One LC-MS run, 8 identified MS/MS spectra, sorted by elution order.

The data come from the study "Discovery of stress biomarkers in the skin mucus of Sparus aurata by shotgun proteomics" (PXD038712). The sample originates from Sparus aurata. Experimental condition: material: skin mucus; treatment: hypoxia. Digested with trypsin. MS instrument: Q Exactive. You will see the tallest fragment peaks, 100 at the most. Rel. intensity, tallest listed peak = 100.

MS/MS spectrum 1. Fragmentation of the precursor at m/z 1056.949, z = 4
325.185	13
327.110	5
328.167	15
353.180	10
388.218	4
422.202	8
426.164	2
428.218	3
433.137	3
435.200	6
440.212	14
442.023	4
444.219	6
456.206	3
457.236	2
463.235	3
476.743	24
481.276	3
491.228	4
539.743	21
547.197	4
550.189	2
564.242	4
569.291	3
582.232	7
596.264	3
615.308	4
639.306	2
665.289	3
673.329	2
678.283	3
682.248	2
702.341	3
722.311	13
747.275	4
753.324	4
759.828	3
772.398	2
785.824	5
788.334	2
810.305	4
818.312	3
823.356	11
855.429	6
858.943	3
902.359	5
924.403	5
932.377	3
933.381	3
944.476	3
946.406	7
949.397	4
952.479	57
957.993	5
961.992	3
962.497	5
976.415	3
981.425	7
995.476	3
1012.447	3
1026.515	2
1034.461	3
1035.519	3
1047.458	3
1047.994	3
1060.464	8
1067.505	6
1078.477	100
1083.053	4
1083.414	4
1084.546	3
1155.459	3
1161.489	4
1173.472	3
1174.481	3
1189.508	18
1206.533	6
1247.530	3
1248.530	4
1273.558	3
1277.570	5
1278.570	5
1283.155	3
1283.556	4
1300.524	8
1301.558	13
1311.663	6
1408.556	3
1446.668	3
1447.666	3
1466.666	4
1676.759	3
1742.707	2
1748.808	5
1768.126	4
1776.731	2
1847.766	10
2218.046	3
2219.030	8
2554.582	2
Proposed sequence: [Gln->pyro-Glu]-QGALSC[Carbamidomethyl]SGGTKPSSPSC[Carbamidomethyl]MAPMVYFDC[Carbamidomethyl]STAQPGTTGTEC[Carbamidomethyl]QK (confidence 0.90)
Chemical formula: C172H270N48O64S6
Share of listed intensity explained: 51%
Bond coverage: 16 of 39
Interpreted peaks: 435.20 y3, 564.24 y4, 665.29 y5, 722.31 y6, 823.36 y7, 924.40 y8, 981.43 y9, 1078.48 y10, 539.74 y10^2, 1206.53 y11, 1277.57 y12, 1189.51 y21^2, 353.18 b4, 440.21 b5, 902.36 b10, 1301.56 b14, 1776.73 b18, 1847.77 b19, 1060.46 y10-H2O, 422.20 b5-H2O, 582.23 b6-H2O, 1012.45 b11-H2O, 1283.56 b14-H2O, 325.19 a4, 328.17 PMV internal, 426.16 YFD internal, 456.21 PSSPS internal, 491.23 PMVY internal, 547.20 PSC[Carbamidomethyl]MA internal, 753.32 PMVYFD internal, 1278.57 y12 M+1
Likely interfering peptide: GVVSQAMVMC[Carbamidomethyl]ASSPDKVEILDPPSGAVPGDR, charge 3, m/z 1057.18; its peaks: 444.22 y4, 673.33 b7, 772.40 b8, 855.43 y9, 952.48 y10, 1067.51 y11, 2218.05 b21

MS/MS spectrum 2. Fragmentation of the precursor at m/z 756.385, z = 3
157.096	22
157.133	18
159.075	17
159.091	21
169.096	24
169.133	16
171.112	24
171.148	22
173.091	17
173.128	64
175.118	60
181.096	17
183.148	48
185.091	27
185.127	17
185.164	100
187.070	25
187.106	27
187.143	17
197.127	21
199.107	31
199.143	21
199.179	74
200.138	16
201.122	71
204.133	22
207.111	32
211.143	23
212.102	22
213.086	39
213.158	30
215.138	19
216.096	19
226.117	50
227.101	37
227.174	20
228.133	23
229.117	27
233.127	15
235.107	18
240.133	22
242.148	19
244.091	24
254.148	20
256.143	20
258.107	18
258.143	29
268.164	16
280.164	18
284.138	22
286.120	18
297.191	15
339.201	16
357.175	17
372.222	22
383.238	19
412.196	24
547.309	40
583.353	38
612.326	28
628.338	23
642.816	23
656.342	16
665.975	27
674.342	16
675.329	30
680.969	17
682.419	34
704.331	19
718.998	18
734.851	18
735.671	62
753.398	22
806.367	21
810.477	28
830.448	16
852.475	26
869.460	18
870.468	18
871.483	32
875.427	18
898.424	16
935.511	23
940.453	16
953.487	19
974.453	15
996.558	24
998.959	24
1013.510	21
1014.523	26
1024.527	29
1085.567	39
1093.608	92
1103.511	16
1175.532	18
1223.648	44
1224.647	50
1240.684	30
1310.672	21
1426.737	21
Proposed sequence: IVGGQDAEAGEFPWQVSLHVK (confidence 0.99)
Chemical formula: C103H155N27O31
Share of listed intensity explained: 24%
Bond coverage: 10 of 20
Interpreted peaks: 383.24 y3, 583.35 y5, 682.42 y6, 810.48 y7, 996.56 y8, 1093.61 y9, 547.31 y9^2, 1240.68 y10, 1426.74 y12, 213.16 b2, 898.42 b10, 1223.65 y10-NH3, 612.33 y10-NH3^2, 185.16 a2, 258.11 EAG internal, 412.20 PWQ internal, 159.09 imm W, 1224.65 y10-NH3 M+1

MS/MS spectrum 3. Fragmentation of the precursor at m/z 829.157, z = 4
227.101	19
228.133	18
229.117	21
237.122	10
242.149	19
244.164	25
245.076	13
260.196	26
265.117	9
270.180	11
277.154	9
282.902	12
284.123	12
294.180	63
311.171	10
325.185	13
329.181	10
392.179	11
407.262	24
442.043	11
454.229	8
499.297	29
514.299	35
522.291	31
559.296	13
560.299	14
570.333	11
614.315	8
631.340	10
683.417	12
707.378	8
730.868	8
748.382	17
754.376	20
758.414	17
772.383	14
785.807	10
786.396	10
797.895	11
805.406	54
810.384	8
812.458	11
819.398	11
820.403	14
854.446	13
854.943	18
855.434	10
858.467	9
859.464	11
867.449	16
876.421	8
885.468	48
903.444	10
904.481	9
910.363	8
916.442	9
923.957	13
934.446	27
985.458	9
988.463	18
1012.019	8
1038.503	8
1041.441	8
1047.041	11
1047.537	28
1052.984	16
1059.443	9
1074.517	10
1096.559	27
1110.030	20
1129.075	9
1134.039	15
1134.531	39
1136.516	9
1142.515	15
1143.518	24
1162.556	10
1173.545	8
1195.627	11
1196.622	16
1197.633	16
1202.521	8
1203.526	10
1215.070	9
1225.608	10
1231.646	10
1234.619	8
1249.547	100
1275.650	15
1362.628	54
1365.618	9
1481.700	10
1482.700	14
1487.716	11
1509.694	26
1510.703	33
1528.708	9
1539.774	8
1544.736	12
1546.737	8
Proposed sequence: VKGDVDASLPNIEGDMKGPEVDIEGPEFDIK (confidence 0.99)
Chemical formula: C144H229N35O52S
Share of listed intensity explained: 31%
Bond coverage: 15 of 30
Interpreted peaks: 260.20 y2, 522.29 y4, 748.38 y6, 805.41 y7, 934.45 y8, 1047.54 y9, 1162.56 y10, 1487.72 y13, 1544.74 y14, 988.46 y18^2, 1052.98 y19^2, 1215.07 y22^2, 810.38 y22^3, 614.32 b6, 772.38 b8, 885.47 b9, 1096.56 b11, 1134.04 b22^2, 916.44 y8-H2O, 754.38 b8-H2O, 867.45 b9-H2O, 876.42 b17-H2O^2, 284.12 GPE internal, 325.19 LPN internal, 454.23 PNIE internal, 1134.53 b22^2 M+1

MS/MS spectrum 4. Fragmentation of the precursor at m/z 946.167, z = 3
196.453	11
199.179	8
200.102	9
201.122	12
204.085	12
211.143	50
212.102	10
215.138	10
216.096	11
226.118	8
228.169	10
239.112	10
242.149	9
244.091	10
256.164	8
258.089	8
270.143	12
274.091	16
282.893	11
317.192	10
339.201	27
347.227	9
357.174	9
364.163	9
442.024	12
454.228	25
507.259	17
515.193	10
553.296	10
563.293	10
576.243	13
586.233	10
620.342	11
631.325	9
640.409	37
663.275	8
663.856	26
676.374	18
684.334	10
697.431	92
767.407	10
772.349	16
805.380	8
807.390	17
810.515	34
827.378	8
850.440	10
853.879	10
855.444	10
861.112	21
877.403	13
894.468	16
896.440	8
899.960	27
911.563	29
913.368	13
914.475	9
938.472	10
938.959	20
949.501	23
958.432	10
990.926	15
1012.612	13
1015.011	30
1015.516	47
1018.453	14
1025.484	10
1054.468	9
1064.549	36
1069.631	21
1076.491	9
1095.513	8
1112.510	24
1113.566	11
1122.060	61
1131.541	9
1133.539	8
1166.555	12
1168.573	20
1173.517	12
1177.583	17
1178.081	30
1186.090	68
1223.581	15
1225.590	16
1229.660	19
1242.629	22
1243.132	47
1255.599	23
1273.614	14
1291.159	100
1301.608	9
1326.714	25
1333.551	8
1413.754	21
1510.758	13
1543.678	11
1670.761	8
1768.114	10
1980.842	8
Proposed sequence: VGVPLQDVMVRNDSPC[Carbamidomethyl]GTTIGPILAAR (confidence 0.99)
Chemical formula: C121H206N36O38S2
Share of listed intensity explained: 60%
Bond coverage: 18 of 26
Interpreted peaks: 317.19 y3, 640.41 y6, 697.43 y7, 810.52 y8, 911.56 y9, 1012.61 y10, 1069.63 y11, 1229.66 y12, 1326.71 y13, 663.86 y13^2, 1413.75 y14, 899.96 y17^2, 949.50 y18^2, 1015.01 y19^2, 1064.55 y20^2, 1122.06 y21^2, 1186.09 y22^2, 1242.63 y23^2, 1291.16 y24^2, 861.11 y24^3, 256.16 b3, 1510.76 b14, 1177.58 y22-NH3^2, 228.17 a3, 211.14 PL internal, 215.14 TI internal, 216.10 QD-CO internal, 242.15 LQ internal, 244.09 QD internal, 258.09 PC[Carbamidomethyl] internal, 339.20 PLQ internal, 357.17 LQD internal, 454.23 PLQD internal, 553.30 PLQDV internal, 684.33 PLQDVM internal, 1015.52 y19^2 M+1, 1178.08 y22-NH3^2 M+1, 1243.13 y23^2 M+1

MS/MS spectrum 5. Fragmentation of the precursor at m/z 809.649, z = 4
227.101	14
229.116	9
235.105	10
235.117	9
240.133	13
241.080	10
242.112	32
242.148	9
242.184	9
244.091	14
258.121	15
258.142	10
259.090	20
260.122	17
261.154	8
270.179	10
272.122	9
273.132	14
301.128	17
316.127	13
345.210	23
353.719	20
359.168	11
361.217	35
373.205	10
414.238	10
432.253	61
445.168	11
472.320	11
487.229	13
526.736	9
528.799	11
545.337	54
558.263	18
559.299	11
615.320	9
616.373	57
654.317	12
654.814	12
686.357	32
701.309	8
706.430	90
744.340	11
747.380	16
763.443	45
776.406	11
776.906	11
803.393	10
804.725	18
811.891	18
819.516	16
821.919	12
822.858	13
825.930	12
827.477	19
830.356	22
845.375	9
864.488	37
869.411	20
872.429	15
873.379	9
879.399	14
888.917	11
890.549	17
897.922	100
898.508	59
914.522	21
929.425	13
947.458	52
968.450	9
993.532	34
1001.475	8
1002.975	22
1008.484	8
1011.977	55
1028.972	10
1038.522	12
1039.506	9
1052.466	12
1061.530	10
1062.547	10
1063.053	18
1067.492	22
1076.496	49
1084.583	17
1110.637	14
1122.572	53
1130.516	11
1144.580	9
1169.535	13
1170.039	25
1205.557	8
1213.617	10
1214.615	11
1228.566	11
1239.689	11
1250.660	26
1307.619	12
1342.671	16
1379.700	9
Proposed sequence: VLKPNFGAAWEEVGDENEKEETFALASVR (confidence 0.90)
Chemical formula: C144H219N37O48
Share of listed intensity explained: 60%
Bond coverage: 20 of 28
Interpreted peaks: 361.22 y3, 432.25 y4, 545.34 y5, 616.37 y6, 763.44 y7, 864.49 y8, 993.53 y9, 1122.57 y10, 1250.66 y11, 1379.70 y12, 747.38 y13^2, 811.89 y14^2, 869.41 y15^2, 897.92 y16^2, 947.46 y17^2, 1011.98 y18^2, 1076.50 y19^2, 1169.54 y20^2, 1008.48 y27^3, 827.48 b8, 414.24 b8^2, 898.51 b9, 1084.58 b10, 1213.62 b11, 1342.67 b12, 803.39 y14-NH3^2, 888.92 y16-H2O^2, 1002.98 y18-H2O^2, 1067.49 y19-H2O^2, 1228.57 b22-NH3^2, 229.12 EV internal, 240.13 EK-H2O internal, 241.08 EE-H2O internal, 242.18 LK internal, 244.09 EN internal, 258.12 AW internal, 258.14 EK internal, 259.09 EE internal, 272.12 VGD internal, 316.13 WE internal, 359.17 PNF internal, 445.17 WEE internal, 487.23 PNFGA internal, 558.26 PNFGAA internal, 1170.04 y20^2 M+1, 1214.62 b11 M+1

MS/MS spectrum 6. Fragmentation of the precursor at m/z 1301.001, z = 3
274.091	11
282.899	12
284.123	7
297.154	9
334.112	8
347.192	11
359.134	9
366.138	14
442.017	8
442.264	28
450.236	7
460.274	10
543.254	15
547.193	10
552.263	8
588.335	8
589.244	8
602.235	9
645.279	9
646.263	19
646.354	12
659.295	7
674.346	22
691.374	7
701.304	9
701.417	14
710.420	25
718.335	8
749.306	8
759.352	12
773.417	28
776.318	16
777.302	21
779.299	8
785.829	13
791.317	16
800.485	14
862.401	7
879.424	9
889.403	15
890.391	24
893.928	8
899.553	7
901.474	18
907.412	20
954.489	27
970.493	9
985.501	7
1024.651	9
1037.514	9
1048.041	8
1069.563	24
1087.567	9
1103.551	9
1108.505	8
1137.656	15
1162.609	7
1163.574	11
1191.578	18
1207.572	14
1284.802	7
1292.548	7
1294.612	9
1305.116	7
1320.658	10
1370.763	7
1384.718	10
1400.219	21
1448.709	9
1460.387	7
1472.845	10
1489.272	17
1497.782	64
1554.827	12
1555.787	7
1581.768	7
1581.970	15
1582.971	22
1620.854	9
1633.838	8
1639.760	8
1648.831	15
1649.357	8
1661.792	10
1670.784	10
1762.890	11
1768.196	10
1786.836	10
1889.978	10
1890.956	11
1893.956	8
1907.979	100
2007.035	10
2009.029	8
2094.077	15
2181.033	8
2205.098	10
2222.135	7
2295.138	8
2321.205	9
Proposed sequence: VMGNGFGMIPVGGSYLVQSVPAELNMDHTVVLQLAEK (confidence 0.90)
Chemical formula: C173H278N44O52S3
Share of listed intensity explained: 36%
Bond coverage: 13 of 36
Interpreted peaks: 347.19 y3, 460.27 y4, 588.34 y5, 701.42 y6, 800.49 y7, 899.55 y8, 1137.66 y10, 1907.98 y17, 954.49 y17^2, 2007.04 y18, 2094.08 y19, 2222.14 y20, 2321.21 y21, 907.41 b9, 442.26 y4-H2O, 1889.98 y17-H2O, 1890.96 y17-NH3, 2205.10 y20-NH3, 1489.27 y28-NH3^2, 589.24 b6-NH3, 645.28 b7-H2O, 646.26 b7-NH3, 776.32 b8-H2O, 777.30 b8-NH3, 889.40 b9-H2O, 890.39 b9-NH3, 879.42 a9

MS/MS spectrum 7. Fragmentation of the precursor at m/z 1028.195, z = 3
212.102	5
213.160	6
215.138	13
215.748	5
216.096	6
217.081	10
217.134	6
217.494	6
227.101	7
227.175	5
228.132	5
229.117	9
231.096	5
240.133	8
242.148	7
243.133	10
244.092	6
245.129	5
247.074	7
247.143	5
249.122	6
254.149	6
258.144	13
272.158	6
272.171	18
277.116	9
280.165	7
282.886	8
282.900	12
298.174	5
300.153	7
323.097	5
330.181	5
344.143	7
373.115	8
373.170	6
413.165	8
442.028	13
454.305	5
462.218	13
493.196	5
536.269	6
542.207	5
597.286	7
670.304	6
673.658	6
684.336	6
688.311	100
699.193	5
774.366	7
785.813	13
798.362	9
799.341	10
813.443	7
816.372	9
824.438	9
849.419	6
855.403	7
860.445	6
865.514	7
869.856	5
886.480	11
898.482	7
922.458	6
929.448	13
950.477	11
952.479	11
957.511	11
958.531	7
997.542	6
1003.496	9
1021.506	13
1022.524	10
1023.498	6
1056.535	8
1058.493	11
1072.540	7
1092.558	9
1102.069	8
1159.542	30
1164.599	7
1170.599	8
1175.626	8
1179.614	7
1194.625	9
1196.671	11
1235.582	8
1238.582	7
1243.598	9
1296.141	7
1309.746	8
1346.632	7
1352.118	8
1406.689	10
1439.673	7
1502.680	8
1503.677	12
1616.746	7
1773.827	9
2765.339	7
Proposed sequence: IAKPEVNLMSLLSALDDITELQPEADEK (confidence 0.90)
Chemical formula: C134H224N32O48S
Share of listed intensity explained: 36%
Bond coverage: 10 of 27
Interpreted peaks: 462.22 y4, 688.31 y6, 816.37 y7, 929.45 y8, 1058.49 y9, 1159.54 y10, 1502.68 y13, 1773.83 y16, 865.51 b8, 1196.67 b11, 1309.75 b12, 258.14 y2-H2O, 373.17 y3-H2O, 670.30 y6-H2O, 798.36 y7-H2O, 799.34 y7-NH3, 1022.52 precursor-NH3^3, 254.15 LSA-H2O internal, 272.16 LSA internal, 300.15 ALD internal, 344.14 LDD internal, 413.17 PEAD internal, 542.21 PEADE internal, 684.34 PEVNLM internal, 1503.68 y13 M+1

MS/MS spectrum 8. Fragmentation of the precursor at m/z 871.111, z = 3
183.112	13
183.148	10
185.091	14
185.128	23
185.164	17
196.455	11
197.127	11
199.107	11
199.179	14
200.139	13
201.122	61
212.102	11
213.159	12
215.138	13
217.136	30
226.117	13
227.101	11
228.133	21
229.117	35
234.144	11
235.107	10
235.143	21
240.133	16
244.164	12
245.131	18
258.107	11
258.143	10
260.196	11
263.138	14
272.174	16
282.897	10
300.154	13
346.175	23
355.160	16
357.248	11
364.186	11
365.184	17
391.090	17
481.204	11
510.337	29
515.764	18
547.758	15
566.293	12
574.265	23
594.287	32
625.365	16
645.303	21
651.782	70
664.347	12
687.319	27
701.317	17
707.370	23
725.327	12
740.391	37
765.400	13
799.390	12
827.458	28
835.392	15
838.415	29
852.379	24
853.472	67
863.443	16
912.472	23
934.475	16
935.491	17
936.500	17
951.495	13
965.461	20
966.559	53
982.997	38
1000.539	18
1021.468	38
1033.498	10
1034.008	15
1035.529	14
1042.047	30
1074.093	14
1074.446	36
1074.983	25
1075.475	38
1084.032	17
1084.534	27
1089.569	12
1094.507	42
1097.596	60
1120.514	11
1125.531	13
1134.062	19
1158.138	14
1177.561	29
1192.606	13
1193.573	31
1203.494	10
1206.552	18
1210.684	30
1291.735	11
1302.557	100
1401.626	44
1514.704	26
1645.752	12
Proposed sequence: VEGELRDIC[Carbamidomethyl]DDVLMLLDDHLIK (confidence 0.99)
Chemical formula: C112H187N29O38S2
Share of listed intensity explained: 36%
Bond coverage: 12 of 21
Interpreted peaks: 260.20 y2, 510.34 y4, 625.37 y5, 740.39 y6, 853.47 y7, 966.56 y8, 1097.60 y9, 1210.68 y10, 229.12 b2, 799.39 b7, 912.47 b8, 1302.56 b11, 651.78 b11^2, 1401.63 b12, 701.32 b12^2, 1514.70 b13, 1645.75 b14, 1291.74 y11-H2O, 1034.01 y17-NH3^2, 201.12 a2, 258.14 a3, 300.15 GEL internal, 391.09 C[Carbamidomethyl]DD internal, 481.20 LDDH internal